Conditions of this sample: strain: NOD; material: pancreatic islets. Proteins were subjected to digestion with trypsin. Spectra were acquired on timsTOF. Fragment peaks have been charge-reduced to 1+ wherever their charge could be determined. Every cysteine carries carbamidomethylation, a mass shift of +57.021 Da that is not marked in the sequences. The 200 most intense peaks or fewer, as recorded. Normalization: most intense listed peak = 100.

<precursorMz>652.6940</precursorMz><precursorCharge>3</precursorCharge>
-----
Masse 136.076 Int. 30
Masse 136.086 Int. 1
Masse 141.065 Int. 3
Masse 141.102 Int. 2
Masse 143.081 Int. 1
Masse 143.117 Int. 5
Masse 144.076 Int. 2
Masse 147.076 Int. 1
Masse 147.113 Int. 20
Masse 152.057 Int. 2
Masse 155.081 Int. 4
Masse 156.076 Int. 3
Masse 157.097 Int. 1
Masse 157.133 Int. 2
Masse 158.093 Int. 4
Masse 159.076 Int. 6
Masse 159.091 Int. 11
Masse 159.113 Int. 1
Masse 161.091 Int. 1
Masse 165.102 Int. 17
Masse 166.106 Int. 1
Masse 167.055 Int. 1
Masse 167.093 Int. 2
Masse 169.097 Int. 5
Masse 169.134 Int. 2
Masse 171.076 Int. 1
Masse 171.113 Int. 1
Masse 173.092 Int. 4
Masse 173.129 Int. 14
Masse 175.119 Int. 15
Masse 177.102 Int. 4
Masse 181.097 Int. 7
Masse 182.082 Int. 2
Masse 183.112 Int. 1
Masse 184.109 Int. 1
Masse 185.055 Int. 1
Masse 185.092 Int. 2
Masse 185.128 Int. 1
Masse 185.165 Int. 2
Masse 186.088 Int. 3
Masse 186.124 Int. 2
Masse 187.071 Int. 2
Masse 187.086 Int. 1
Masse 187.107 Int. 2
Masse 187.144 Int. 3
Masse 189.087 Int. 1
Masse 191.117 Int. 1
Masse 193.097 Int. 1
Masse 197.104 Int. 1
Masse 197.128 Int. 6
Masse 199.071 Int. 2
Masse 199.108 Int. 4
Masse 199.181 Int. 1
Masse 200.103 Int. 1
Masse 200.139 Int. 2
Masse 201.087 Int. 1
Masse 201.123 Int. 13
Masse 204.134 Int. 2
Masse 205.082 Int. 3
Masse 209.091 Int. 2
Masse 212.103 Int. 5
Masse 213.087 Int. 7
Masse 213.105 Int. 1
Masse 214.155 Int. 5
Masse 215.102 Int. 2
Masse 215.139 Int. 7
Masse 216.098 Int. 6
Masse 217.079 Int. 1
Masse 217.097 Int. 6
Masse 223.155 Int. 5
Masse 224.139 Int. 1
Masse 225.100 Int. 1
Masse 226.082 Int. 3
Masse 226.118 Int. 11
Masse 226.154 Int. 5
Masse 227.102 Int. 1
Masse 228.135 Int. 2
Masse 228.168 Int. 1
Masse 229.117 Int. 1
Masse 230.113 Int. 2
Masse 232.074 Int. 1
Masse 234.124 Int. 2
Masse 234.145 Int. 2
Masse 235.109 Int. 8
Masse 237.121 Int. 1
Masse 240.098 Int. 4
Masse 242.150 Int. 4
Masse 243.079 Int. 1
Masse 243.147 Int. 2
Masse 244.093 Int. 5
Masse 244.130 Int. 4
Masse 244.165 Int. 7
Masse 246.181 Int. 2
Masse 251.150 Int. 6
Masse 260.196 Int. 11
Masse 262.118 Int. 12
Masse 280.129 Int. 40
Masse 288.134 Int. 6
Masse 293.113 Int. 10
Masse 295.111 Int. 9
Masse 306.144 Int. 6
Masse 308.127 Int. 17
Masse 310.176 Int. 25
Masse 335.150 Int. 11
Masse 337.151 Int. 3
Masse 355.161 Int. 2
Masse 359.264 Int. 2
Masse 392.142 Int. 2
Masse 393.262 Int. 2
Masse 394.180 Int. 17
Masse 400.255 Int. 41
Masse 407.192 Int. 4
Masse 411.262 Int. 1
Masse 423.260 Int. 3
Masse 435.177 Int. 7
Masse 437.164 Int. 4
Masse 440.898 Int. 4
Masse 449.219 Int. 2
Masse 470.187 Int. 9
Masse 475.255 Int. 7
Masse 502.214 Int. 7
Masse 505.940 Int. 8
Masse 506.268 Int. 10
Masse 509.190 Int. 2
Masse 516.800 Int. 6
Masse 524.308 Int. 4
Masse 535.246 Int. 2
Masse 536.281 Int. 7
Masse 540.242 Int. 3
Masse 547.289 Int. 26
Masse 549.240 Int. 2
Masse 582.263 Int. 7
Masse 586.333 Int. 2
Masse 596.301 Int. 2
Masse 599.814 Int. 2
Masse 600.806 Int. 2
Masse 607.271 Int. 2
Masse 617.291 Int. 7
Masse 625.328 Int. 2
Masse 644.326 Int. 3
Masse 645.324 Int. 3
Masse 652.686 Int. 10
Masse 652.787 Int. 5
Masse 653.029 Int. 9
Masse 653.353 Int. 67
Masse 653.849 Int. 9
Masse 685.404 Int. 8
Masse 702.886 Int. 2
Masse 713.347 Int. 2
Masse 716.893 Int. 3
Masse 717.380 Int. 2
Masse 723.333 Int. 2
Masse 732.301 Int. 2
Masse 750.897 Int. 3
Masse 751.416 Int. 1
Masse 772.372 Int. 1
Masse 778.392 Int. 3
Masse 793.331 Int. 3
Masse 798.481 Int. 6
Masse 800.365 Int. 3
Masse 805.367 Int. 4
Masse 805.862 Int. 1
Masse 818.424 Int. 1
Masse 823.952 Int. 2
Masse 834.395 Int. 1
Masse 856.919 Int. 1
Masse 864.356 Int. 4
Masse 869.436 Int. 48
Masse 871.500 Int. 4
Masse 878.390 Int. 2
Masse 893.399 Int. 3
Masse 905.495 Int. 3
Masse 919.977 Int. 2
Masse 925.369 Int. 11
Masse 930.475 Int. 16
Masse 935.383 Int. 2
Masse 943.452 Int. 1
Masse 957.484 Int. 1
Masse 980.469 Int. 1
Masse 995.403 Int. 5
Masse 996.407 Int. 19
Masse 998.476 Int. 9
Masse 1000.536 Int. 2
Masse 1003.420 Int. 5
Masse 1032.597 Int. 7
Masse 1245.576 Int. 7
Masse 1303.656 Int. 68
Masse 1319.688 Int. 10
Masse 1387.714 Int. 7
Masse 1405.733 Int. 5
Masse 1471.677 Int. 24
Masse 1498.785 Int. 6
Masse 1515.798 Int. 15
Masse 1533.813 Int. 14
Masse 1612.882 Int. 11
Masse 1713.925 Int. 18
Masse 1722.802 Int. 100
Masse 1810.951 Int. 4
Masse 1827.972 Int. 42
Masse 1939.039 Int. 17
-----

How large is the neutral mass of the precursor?
Result 1955.060 Da; calc: (m/z − 1.00728) × 3.

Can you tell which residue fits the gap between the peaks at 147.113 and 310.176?
Delta = 163.063; match: tyrosine (Y) (residue mass 163.063).

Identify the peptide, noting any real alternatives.
KNTSSNRPLSPHLTIYK
Confidence in the match: 99%

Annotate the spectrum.
  136.076 immonium Y
  147.076 y2-NH3 2+
  147.113 y1
  226.118 b2-NH3
  243.147 b2
  310.176 y2
  423.260 y3
  524.308 y4
  716.893 b13 2+
  823.952 b15 2+
  871.500 y7
  1319.688 b12
  1515.798 b14-H2O
  1533.813 b14
  1612.882 y14
  1713.925 y15
  1810.951 y16-NH3
  1827.972 y16

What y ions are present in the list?
y1, y2, y3, y4, y7, y14, y15 and y16.

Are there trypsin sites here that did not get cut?
It contains 1, located after K1.

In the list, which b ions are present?
b2, b12, b13, b14 and b15.

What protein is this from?
Succinate dehydrogenase cytochrome b560 subunit, mitochondrial (Sdhc, Q9CZB0), residues 44 to 60.